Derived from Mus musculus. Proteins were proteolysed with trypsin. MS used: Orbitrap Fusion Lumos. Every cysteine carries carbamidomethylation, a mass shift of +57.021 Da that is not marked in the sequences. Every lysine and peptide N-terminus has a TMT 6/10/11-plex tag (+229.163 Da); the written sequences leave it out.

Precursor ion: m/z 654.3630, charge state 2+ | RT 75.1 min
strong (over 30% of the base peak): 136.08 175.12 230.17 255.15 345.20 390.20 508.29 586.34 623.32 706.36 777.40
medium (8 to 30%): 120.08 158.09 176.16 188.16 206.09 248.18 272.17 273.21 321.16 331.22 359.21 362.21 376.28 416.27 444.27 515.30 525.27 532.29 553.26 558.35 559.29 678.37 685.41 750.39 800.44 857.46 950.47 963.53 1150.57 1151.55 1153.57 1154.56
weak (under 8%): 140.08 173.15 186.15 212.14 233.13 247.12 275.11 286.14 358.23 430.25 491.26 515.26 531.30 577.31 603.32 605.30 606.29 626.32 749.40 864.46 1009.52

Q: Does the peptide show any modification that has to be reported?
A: Yes, list deamidation on N6.

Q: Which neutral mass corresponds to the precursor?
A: Using (m/z − 1.00728) × 2, the mass is 1306.711 Da.

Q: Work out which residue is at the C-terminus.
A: Arginine, R.

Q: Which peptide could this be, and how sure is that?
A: DVAAVN(deam)GLYR - secure, 99%

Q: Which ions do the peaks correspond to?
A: 136.08 = Y immonium | 158.09 = y1-NH3 | 175.12 = y1 | 230.17 = intact tag | 286.14 = int AVN(deam) | 321.16 = y2-NH3 | 345.20 = b1 | 416.27 = a2 | 444.27 = b2 | 491.26 = y4-NH3 | 508.29 = y4 | 515.30 = b3 | 558.35 = a4 | 586.34 = b4 | 606.29 = y5-NH3 | 623.32 = y5 | 685.41 = b5 | 800.44 = b6 | 857.46 = b7 | 864.46 = y8 | 963.53 = y9